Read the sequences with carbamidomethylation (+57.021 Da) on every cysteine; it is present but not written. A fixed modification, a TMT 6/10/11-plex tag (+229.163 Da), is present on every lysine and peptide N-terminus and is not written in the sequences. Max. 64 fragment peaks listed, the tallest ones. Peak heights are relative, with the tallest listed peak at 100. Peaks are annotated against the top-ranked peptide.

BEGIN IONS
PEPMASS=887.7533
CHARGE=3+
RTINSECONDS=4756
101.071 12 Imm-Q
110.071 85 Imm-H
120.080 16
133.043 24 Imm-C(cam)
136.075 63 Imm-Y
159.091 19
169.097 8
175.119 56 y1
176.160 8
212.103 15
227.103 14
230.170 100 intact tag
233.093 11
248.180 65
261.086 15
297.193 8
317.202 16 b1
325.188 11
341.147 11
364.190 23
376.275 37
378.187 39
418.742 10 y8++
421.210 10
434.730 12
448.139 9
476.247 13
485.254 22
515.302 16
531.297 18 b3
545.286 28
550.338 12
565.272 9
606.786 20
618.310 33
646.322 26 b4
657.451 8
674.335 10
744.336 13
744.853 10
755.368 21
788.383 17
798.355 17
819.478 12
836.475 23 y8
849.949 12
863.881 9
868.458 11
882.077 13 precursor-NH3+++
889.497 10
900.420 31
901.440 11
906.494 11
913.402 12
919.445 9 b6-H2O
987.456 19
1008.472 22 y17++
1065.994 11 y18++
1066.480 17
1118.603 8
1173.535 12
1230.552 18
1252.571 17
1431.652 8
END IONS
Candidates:
1) SVDDYQECYLAMVPSHAVVAR with a sodium ion in place of a proton (+21.982 Da) (unlocalised) [25%]
Observed mass: 2660.238 Da

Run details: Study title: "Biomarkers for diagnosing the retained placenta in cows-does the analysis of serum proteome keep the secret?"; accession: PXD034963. The sample was sourced from Bos taurus. The protease here was trypsin. Data acquired on Q Exactive.